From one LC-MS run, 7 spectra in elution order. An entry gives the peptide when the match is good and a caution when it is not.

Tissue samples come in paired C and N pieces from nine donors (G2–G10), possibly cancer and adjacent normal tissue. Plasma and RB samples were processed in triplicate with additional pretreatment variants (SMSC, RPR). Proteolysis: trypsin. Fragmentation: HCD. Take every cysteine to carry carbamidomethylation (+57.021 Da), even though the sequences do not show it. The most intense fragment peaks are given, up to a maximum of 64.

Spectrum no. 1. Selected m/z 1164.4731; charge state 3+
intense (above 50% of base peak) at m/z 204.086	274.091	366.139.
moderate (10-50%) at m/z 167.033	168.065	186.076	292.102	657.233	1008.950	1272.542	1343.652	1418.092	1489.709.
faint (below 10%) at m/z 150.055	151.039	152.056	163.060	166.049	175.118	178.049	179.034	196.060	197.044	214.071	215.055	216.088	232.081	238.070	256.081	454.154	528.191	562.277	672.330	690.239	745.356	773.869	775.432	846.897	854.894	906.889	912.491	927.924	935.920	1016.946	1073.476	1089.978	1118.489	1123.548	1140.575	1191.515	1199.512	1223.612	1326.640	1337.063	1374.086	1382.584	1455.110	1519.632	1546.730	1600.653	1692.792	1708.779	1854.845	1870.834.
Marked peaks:
175.118 → y1+
775.432 → y7+
912.491 → y8+
168.065 → HexNAc-2H2O oxonium
186.076 → HexNAc-H2O oxonium
204.086 → HexNAc oxonium
274.091 → NeuAc-H2O oxonium
292.102 → NeuAc oxonium
366.139 → HexHexNAc oxonium
528.191 → Hex2HexNAc oxonium
657.233 → HexHexNAcNeuAc oxonium
672.330 → Y1++
745.356 → Y1+Fuc++
773.869 → Y2++
846.897 → Y2+Fuc++
854.894 → Y3++
935.920 → Y4++
1016.946 → Y5++
1140.575 → Y0+
1343.652 → Y1+
1489.709 → Y1+Fuc+
1546.730 → Y2+
1692.792 → Y2+Fuc+
1708.779 → Y3+
1870.834 → Y4+
What it could be:
  NN[Glycan:HexNAc4Hex5Fuc1NeuAc2]HTASILDR | 90%

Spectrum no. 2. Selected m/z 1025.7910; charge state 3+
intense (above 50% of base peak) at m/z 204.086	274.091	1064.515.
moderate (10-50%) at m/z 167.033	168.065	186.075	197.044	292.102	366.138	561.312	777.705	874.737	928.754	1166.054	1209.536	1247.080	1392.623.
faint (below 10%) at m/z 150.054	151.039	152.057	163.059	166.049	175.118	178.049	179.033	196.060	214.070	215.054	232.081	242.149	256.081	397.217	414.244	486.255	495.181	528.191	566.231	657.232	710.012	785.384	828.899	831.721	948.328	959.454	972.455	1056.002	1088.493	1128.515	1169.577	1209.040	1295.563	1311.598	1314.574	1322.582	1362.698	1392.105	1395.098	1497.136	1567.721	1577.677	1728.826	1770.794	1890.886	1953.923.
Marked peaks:
175.118 → y1+
414.244 → y4+
561.312 → y5+
959.454 → y9+
1088.493 → y10+
785.384 → y14++
828.899 → y15++
972.455 → y18++
242.149 → b3+
1169.577 → b11+
1567.721 → b15+
1953.923 → b19+
397.217 → y4-NH3+
168.065 → HexNAc-2H2O oxonium
186.075 → HexNAc-H2O oxonium
204.086 → HexNAc oxonium
274.091 → NeuAc-H2O oxonium
292.102 → NeuAc oxonium
366.138 → HexHexNAc oxonium
657.232 → HexHexNAcNeuAc oxonium
710.012 → Y0+++
777.705 → Y1+++
1064.515 → Y0++
1166.054 → Y1++
What it could be:
  LAGTESPVREEPGEDFPAAR with O-linked sugar of composition HexNAc1Hex1NeuAc2 (+947.323 Da); the site is not settled | 90%

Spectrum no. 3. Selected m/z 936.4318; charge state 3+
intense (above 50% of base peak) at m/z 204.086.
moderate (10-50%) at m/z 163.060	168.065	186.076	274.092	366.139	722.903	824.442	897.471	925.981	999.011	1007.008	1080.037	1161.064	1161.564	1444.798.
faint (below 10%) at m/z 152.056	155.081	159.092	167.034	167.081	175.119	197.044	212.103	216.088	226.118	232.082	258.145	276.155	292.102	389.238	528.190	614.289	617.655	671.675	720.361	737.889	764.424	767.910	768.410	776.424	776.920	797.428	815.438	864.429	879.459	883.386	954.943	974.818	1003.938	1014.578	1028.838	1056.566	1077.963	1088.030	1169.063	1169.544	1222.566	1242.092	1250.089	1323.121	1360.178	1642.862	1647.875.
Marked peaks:
276.155 → y2+
389.238 → y3+
1014.578 → y9+
1056.566 → b10+
258.145 → y2-H2O+
897.471 → b8-NH3+
168.065 → HexNAc-2H2O oxonium
186.076 → HexNAc-H2O oxonium
204.086 → HexNAc oxonium
366.139 → HexHexNAc oxonium
528.190 → Hex2HexNAc oxonium
617.655 → Y2+++
671.675 → Y3+++
722.903 → Y0++
824.442 → Y1++
925.981 → Y2++
999.011 → Y2+Fuc++
1007.008 → Y3++
1088.030 → Y4++
1169.063 → Y5++
1444.798 → Y0+
1647.875 → Y1+
What it could be:
  NSTKQEILAALEK with an N-glycan of about 1362 Da, composition not settled | 90%

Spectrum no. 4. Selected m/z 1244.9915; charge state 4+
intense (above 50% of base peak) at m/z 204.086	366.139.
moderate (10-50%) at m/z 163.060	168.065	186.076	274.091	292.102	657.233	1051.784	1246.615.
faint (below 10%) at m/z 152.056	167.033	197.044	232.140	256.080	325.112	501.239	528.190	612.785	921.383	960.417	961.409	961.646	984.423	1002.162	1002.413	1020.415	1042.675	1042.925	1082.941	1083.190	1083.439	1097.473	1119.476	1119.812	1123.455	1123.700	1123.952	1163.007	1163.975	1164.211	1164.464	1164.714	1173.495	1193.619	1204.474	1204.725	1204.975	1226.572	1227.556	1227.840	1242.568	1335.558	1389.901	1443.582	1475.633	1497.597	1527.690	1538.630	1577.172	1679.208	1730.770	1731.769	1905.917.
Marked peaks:
232.140 → y2+
501.239 → y5+
960.417 → y9+
1097.473 → y10+
1163.007 → y21++
168.065 → HexNAc-2H2O oxonium
186.076 → HexNAc-H2O oxonium
204.086 → HexNAc oxonium
366.139 → HexHexNAc oxonium
528.190 → Hex2HexNAc oxonium
1051.784 → Y1+++
1173.495 → Y3+++
1475.633 → Y0++
1577.172 → Y1++
What it could be:
  GYYNQSEAGSHTLQWMHGCELGPDGR plus an N-glycan near 2027 Da; its composition is open | 90%

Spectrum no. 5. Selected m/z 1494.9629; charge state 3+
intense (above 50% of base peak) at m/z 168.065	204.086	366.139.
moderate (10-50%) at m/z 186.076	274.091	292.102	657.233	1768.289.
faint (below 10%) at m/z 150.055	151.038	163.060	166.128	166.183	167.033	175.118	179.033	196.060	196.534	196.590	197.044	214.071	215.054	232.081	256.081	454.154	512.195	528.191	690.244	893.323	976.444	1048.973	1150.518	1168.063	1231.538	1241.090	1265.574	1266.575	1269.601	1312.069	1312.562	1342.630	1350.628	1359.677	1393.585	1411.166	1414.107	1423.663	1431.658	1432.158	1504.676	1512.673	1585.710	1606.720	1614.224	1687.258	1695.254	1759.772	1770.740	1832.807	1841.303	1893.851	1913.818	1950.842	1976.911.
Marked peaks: nothing assigned
What it could be: unassigned

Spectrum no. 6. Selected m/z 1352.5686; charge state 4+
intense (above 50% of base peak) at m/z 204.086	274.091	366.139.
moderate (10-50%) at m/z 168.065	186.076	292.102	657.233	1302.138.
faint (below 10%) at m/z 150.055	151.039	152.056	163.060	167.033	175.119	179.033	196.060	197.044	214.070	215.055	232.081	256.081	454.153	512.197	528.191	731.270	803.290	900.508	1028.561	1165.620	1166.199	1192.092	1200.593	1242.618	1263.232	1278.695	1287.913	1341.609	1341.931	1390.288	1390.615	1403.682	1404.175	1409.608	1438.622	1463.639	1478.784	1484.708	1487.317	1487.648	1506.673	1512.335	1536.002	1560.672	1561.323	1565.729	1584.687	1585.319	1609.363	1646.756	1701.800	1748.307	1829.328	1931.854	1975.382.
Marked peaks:
175.119 → y1+
900.508 → y7+
1028.561 → y8+
1165.620 → y9+
1278.695 → y10+
1478.784 → y12+
168.065 → HexNAc-2H2O oxonium
186.076 → HexNAc-H2O oxonium
204.086 → HexNAc oxonium
274.091 → NeuAc-H2O oxonium
292.102 → NeuAc oxonium
366.139 → HexHexNAc oxonium
512.197 → HexHexNAcFuc oxonium
528.191 → Hex2HexNAc oxonium
657.233 → HexHexNAcNeuAc oxonium
1200.593 → Y0++
1302.138 → Y1++
1403.682 → Y2++
1484.708 → Y3++
1565.729 → Y4++
1646.756 → Y5++
1404.175 → Y2++ isotope
What it could be:
  FN[Glycan:HexNAc5Hex6Fuc1NeuAc3]LTETSEAEIHQSFQHLLR | 90%

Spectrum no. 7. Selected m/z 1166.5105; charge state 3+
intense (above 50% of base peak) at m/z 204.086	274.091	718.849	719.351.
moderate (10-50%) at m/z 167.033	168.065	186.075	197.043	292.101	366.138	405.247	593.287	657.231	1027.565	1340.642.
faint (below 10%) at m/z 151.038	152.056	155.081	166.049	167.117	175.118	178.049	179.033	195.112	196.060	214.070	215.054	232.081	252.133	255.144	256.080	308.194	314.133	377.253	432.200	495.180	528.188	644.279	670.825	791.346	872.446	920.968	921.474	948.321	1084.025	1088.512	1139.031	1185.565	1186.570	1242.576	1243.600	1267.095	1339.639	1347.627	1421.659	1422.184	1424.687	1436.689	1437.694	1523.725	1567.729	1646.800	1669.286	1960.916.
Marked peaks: nothing assigned
What it could be: none found